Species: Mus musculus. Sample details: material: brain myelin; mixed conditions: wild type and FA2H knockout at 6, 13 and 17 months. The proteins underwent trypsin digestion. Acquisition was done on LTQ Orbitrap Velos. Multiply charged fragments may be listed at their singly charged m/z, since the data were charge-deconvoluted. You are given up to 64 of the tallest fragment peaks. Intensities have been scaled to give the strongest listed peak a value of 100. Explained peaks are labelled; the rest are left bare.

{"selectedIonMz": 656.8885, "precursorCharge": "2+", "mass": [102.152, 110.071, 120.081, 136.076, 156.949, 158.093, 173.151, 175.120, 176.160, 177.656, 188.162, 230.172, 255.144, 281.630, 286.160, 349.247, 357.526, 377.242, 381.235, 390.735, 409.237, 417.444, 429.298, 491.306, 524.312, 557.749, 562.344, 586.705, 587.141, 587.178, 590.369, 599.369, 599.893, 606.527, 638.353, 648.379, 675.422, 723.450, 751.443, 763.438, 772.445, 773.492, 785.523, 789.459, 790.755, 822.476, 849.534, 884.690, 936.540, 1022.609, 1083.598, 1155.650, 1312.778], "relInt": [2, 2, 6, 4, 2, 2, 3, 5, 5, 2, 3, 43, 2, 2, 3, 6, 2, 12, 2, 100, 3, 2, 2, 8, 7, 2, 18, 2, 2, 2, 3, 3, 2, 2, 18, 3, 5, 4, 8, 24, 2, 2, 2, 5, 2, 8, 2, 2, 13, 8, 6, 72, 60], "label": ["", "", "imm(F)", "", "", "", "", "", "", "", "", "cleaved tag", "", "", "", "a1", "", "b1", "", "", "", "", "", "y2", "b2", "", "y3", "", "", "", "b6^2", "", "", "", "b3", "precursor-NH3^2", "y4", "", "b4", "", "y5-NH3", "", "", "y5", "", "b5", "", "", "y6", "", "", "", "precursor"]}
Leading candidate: (+229.16)-FFNIAK(+229.16)D - very strong, 99%
PTMs: a TMT 6/10/11-plex tag on the N-terminus and a TMT 6/10/11-plex tag on K6
Calculated mass: 1311.7593 Da
Matched intensity: 44%
Cleavages seen: 6 of 6
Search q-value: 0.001
Protein: Neurofascin (Nfasc, Q810U3)
Protein's organism: Mus musculus
Cleavage: one end was not made by the enzyme